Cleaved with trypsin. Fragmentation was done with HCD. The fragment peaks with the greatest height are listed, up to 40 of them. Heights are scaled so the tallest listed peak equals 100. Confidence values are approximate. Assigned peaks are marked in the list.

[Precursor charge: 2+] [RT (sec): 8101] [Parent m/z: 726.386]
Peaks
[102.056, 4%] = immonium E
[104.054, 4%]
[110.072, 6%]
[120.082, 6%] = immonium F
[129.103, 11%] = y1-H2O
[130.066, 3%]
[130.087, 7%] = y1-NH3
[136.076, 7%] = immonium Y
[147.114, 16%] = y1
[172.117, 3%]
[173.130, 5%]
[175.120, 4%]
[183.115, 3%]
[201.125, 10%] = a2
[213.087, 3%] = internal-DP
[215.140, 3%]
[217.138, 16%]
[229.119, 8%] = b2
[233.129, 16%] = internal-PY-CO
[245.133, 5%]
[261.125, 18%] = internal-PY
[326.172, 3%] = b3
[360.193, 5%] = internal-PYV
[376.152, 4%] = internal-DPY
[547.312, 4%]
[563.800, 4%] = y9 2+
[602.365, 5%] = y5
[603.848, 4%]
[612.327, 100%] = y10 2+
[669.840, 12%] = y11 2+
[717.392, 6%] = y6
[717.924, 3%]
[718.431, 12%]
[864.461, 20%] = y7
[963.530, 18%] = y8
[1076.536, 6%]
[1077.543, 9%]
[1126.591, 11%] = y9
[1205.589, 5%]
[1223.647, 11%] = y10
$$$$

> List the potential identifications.
IDPYVFDREGLK
Chance of being right: 99%

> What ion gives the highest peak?
The identity of the m/z 612.327 peak is y10 2+: the last 10 residues (PYVFDREGLK), charge 2+.